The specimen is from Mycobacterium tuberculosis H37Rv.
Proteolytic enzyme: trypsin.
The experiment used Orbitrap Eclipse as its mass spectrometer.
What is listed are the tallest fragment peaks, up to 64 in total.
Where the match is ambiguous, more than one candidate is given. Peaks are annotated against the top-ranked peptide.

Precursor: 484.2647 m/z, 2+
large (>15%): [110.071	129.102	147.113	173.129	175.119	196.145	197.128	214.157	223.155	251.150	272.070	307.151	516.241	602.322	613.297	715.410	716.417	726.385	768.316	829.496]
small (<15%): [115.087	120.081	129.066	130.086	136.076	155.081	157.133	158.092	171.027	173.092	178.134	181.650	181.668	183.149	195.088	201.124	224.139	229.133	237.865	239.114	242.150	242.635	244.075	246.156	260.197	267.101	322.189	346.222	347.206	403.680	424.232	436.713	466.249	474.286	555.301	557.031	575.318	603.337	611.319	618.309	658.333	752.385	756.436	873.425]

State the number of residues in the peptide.
8 residues long.

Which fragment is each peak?
| m/z | ion |
|---|---|
| 158.09 | y1-NH3 |
| 175.12 | y1 |
| 214.16 | a2 |
| 224.14 | b2-H2O |
| 242.15 | b2 |
| 307.15 | y5++ |
| 516.24 | y4 |
| 613.30 | y5 |
| 726.39 | y6 |

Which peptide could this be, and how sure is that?
QLLPPEDR
Reliability: 98%

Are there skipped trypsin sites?
The peptide contains none.

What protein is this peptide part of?
Possible dehydrogenase/reductase (Rv0331, O07255), residues 23 to 30.

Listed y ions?
y1, y4, y5 and y6.

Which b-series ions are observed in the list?
b2.